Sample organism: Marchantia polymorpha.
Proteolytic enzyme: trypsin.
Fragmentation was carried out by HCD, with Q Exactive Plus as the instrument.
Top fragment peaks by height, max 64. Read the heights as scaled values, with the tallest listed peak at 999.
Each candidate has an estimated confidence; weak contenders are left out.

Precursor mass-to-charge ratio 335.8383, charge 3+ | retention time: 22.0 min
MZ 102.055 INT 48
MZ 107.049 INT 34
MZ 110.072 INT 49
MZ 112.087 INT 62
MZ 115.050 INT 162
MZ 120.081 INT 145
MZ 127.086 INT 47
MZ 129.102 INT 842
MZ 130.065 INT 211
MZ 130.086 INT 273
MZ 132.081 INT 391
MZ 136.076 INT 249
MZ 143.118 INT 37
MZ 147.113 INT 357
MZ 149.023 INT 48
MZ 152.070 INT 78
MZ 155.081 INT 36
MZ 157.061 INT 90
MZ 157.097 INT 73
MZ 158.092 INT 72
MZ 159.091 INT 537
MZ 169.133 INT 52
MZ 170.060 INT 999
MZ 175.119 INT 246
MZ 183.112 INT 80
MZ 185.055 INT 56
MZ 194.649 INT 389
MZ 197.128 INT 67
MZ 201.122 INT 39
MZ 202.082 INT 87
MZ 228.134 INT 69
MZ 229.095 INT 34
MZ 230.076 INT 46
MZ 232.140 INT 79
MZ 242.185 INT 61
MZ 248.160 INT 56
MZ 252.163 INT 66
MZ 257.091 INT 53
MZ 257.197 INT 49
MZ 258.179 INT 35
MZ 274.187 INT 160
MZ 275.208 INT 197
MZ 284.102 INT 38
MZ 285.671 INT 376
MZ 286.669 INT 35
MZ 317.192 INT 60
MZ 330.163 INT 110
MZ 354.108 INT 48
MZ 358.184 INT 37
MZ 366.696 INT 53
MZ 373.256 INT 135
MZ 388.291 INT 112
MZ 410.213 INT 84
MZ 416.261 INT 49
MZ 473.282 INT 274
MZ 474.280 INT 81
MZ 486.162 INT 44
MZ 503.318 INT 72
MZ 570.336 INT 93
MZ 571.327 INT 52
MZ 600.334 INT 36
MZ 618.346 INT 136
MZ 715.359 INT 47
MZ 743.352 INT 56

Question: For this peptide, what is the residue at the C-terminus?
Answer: It is lysine (K).

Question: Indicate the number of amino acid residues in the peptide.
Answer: Number of residues: 8.

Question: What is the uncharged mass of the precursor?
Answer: First m/z − 1.00728, then × 3: 1004.493 Da.

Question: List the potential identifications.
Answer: WSNDDLKK (prob. 99%)

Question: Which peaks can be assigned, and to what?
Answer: 147.113 = y1+ +K, 275.208 = y2+ +K, 388.291 = y3+ +L, 194.649 = y3++, 503.318 = y4+ +D, 252.163 = y4++, 618.346 = y5+ +D, 366.696 = y6++ +N, 410.213 = y7++ +S, 129.102 = y1-H2O+, 130.086 = y1-NH3+, 257.197 = y2-H2O+, 258.179 = y2-NH3+, 600.334 = y5-H2O+, 715.359 = y6-NH3+, 358.184 = y6-NH3++, 486.162 = b4-NH3+, 330.163 = p-NH3+++, 159.091 = immonium W

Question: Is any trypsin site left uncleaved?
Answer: 1, namely after K7.